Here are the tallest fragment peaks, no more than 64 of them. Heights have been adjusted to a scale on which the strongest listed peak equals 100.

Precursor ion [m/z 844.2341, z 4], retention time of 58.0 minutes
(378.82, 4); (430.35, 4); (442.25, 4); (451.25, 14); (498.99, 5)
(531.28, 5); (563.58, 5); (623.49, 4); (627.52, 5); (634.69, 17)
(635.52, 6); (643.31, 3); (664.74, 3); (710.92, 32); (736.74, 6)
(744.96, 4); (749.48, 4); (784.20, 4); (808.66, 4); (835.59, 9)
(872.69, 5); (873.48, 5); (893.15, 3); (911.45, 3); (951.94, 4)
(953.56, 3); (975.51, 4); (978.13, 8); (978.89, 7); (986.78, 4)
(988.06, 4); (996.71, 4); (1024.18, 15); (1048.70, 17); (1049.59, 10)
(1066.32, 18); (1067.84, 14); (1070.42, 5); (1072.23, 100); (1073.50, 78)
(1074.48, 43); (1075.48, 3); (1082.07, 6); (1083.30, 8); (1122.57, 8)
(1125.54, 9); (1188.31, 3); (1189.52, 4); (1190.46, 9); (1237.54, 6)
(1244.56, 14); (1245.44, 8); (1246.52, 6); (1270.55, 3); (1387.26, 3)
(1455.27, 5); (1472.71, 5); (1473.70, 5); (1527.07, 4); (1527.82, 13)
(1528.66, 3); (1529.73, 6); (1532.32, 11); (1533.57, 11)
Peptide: (+304.21)-HSNLMLEDLDK(+304.21)SQEEIK(+304.21)K(+304.21)
P(correct): 99%
Lower-ranked matches: -
Modifications: a TMTpro tag on the N-terminus, a TMTpro tag on K11, a TMTpro tag on K17 and a TMTpro tag on K18; Molecular formula: C123[13C]28H253N29[15N]8O45S; Precursor error: +0.1 ppm; Bonds covered: 7 of 17; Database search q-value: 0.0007; Protein: Protein 4.1 (EPB41, P11171); Residues: 663-680; Species: Homo sapiens; Order not shown by the fragments: S2-N3, M5-D8, L9-D10, K11-E15, I16-K17
Peak identities: {"b(4)++": 378.82, "b(1)": 442.25, "y(1)": 451.25, "y(3)++": 498.99, "b(3)": 643.31, "y(10)+++": 710.92, "b(10)++": 736.74, "y(4) or b(14)++": 1125.54, "b(15)++": 1189.52, "b(8)": 1244.56, "b(8) iso1": 1245.44, "b(10)": 1472.71, "b(10) iso1": 1473.70}

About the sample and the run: Species of origin: Homo sapiens. Proteins were subjected to digestion with trypsin. MS instrument: Orbitrap Fusion Lumos | fragmentation: CID. Fragment tolerance: 0.5 m/z.